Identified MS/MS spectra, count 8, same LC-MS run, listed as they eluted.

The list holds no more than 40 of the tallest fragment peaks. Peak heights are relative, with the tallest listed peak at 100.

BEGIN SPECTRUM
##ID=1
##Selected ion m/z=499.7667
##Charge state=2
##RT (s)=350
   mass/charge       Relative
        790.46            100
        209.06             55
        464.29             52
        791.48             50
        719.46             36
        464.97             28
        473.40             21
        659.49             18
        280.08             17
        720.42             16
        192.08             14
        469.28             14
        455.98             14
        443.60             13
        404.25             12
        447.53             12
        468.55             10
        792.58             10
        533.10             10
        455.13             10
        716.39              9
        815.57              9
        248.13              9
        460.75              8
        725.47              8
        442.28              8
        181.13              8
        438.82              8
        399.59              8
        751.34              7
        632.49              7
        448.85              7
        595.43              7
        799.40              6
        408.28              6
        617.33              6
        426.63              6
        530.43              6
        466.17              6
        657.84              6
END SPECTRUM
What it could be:
1) AHASVEGVTK (prob. 0.99)
PTMs: none
Intensity explained: 59%
Fragment ions: 248.13 is y_2, 404.25 is y_4, 719.46 is y_7, 790.46 is y_8, 464.29 is y_9++, 209.06 is b_2, 280.08 is b_3, 466.17 is b_5, 595.43 is b_6, 751.34 is b_8, 192.08 is b_2-NH3, 181.13 is a_2, 720.42 is y_7 13C, 791.48 is y_8 13C

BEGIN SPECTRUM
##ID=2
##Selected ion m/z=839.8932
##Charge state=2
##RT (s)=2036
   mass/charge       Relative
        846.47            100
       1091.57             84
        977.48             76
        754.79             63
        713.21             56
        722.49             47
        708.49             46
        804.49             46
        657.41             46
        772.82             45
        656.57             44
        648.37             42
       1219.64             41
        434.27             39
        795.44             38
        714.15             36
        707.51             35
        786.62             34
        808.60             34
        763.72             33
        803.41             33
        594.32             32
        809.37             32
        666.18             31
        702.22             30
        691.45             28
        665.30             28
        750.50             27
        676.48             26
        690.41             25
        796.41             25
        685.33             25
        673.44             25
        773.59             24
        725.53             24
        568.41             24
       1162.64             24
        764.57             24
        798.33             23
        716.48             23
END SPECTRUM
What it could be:
1) AVC[Carbamidomethyl]EGANMPTTLDATK (prob. 0.99)
PTMs: carbamidomethylation on C3
Intensity explained: 37%
Fragment ions: 434.27 is y_4, 648.37 is y_6, 846.47 is y_8, 977.48 is y_9, 1091.57 is y_10, 1162.64 is y_11, 1219.64 is y_12, 754.79 is y_14++, 804.49 is y_15++, 702.22 is b_7, 685.33 is b_7-NH3

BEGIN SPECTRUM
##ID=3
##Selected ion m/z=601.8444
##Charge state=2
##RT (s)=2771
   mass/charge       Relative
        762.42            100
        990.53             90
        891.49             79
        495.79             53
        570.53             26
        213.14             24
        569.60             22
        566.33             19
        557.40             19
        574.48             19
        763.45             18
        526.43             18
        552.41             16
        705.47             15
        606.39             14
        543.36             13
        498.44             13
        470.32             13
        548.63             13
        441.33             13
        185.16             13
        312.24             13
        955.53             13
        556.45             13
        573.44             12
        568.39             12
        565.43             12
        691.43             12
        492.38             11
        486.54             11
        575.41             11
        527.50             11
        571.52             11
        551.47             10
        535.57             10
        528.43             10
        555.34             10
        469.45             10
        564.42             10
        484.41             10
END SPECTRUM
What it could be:
1) VLVEGVNMITK (prob. 0.99)
PTMs: none
Intensity explained: 61%
Fragment ions: 492.38 is y_4, 606.39 is y_5, 705.47 is y_6, 762.42 is y_7, 891.49 is y_8, 990.53 is y_9, 495.79 is y_9++, 552.41 is y_10++, 213.14 is b_2, 312.24 is b_3, 441.33 is b_4, 498.44 is b_5, 955.53 is b_9, 185.16 is a_2, 470.32 is a_5, 763.45 is y_7 13C

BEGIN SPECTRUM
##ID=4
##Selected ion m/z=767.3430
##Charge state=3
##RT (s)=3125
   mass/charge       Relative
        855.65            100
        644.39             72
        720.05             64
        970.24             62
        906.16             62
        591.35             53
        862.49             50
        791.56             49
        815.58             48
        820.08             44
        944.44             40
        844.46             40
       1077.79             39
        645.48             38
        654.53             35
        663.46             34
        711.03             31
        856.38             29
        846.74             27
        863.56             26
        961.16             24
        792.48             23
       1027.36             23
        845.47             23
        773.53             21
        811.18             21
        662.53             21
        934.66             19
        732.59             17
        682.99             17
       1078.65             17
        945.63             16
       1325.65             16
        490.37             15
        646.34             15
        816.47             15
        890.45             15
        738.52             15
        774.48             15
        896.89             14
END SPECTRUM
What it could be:
1) NYHPYDGDESFLAEATQNTK (prob. 0.90)
PTMs: none
Intensity explained: 69%
Fragment ions: 490.37 is y_4, 591.35 is y_5, 662.53 is y_6, 791.56 is y_7, 862.49 is y_8, 1325.65 is b_11, 663.46 is b_11++, 720.05 is b_12++, 820.08 is b_14++, 855.65 is b_15++, 906.16 is b_16++, 970.24 is b_17++, 1027.36 is b_18++, 1077.79 is b_19++, 934.66 is y_17-H2O++, 944.44 is b_8-H2O, 654.53 is b_11-H2O++, 711.03 is b_12-H2O++, 811.18 is b_14-H2O++, 896.89 is b_16-H2O++, 961.16 is b_17-H2O++, 773.53 is y_7-H2O or b_6-NH3, 792.48 is y_7 13C, 863.56 is y_8 13C, 945.63 is b_8-H2O 13C

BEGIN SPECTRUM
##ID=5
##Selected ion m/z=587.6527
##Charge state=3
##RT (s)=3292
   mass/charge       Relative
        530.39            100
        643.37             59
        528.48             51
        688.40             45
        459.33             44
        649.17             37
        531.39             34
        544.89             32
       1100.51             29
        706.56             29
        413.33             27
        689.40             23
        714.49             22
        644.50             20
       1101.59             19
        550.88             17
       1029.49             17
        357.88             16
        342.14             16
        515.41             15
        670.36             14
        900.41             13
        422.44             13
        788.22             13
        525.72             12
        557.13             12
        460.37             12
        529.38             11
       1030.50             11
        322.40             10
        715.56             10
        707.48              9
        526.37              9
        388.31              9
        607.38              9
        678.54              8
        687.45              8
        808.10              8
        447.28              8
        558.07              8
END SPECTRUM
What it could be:
1) EGYDKLPDEALAALKK (prob. 0.99)
PTMs: none
Intensity explained: 91%
Fragment ions: 388.31 is y_3, 459.33 is y_4, 530.39 is y_5, 643.37 is y_6, 322.40 is y_6++, 714.49 is y_7, 357.88 is y_7++, 422.44 is y_8++, 528.48 is y_10++, 649.17 is y_12++, 706.56 is y_13++, 788.22 is y_14++, 525.72 is y_14+++, 544.89 is y_15+++, 687.45 is b_13++, 808.10 is b_15++, 413.33 is y_8-H2O++, 447.28 is b_4-H2O, 688.40 is b_6-H2O, 900.41 is b_8-H2O, 1029.49 is b_9-H2O, 515.41 is b_9-H2O++, 1100.51 is b_10-H2O, 550.88 is b_10-H2O++, 607.38 is b_11-H2O++, 678.54 is b_13-H2O++, 460.37 is y_4 13C, 531.39 is y_5 13C, 644.50 is y_6 13C, 689.40 is b_6-H2O 13C, 715.56 is y_7 13C, 1030.50 is b_9-H2O 13C, 1101.59 is b_10-H2O 13C

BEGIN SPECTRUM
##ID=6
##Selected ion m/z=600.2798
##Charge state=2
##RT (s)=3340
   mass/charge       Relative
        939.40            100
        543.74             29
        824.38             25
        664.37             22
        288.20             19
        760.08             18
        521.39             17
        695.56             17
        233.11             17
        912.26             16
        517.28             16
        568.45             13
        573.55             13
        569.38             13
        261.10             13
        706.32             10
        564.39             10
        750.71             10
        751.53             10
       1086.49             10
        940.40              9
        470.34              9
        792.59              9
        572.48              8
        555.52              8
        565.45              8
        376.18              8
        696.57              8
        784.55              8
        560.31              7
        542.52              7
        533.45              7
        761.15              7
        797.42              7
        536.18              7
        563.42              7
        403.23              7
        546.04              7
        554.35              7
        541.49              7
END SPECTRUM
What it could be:
1) IFDC[Carbamidomethyl]FNDLR (prob. 0.99)
PTMs: carbamidomethylation on C4
Intensity explained: 57%
Fragment ions: 288.20 is y_2, 403.23 is y_3, 517.28 is y_4, 664.37 is y_5, 824.38 is y_6, 939.40 is y_7, 470.34 is y_7++, 1086.49 is y_8, 543.74 is y_8++, 261.10 is b_2, 376.18 is b_3, 536.18 is b_4, 797.42 is b_6, 912.26 is b_7, 233.11 is a_2, 940.40 is y_7 13C

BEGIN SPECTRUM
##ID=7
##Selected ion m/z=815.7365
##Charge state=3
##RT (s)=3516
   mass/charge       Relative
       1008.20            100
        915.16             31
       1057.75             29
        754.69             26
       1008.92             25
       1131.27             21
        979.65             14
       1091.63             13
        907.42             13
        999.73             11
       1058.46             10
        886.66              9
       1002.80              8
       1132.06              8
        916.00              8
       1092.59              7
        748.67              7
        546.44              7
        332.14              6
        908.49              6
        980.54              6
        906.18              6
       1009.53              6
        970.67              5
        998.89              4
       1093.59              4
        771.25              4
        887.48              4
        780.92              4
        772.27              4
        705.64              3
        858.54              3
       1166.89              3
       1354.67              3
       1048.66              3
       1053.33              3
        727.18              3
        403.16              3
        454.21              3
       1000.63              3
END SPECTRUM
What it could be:
1) IAFVGEGGTC[Carbamidomethyl]TFNPSPDIIHGQK (prob. 0.99)
PTMs: carbamidomethylation on C10
Intensity explained: 68%
Fragment ions: 907.42 is y_8, 454.21 is y_8++, 1091.63 is y_10, 546.44 is y_10++, 886.66 is y_16++, 915.16 is y_17++, 979.65 is y_18++, 1008.20 is y_19++, 1131.27 is y_21++, 754.69 is y_21+++, 1354.67 is b_13, 998.89 is y_19-H2O++, 999.73 is y_19-NH3++, 1057.75 is y_20++ or b_20++, 908.49 is y_8 13C, 1092.59 is y_10 13C

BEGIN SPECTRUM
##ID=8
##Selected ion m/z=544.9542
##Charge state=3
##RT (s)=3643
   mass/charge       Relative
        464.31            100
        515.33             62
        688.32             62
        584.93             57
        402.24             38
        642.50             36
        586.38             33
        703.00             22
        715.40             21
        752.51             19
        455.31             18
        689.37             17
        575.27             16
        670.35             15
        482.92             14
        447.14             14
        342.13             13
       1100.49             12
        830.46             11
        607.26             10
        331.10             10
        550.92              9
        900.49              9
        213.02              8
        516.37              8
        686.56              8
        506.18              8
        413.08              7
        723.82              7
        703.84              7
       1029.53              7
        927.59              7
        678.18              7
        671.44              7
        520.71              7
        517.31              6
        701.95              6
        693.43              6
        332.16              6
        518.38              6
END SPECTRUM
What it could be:
1) EGYDKLPDEALAALK (prob. 0.99)
PTMs: none
Intensity explained: 81%
Fragment ions: 331.10 is y_3, 402.24 is y_4, 515.33 is y_5, 586.38 is y_6, 715.40 is y_7, 830.46 is y_8, 927.59 is y_9, 464.31 is y_9++, 520.71 is y_10++, 584.93 is y_11++, 642.50 is y_12++, 723.82 is y_13++, 482.92 is y_13+++, 752.51 is y_14++, 455.31 is y_9-H2O++, 447.14 is b_4-H2O, 575.27 is b_5-H2O, 688.32 is b_6-H2O, 1029.53 is b_9-H2O, 1100.49 is b_10-H2O, 550.92 is b_10-H2O++, 607.26 is b_11-H2O++, 516.37 is y_5 13C, 689.37 is b_6-H2O 13C

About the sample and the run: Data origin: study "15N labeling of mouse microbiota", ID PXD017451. Recorded for this sample: organism: Mus musculus gut microbiota; material: stool; treatment: 15N-labelled diet; mixture: labelled sample plus unlabelled day 0 reference. The proteins were cleaved with trypsin. These are CID spectra acquired on LTQ Orbitrap Elite. Fragment tolerance: 0.5 m/z.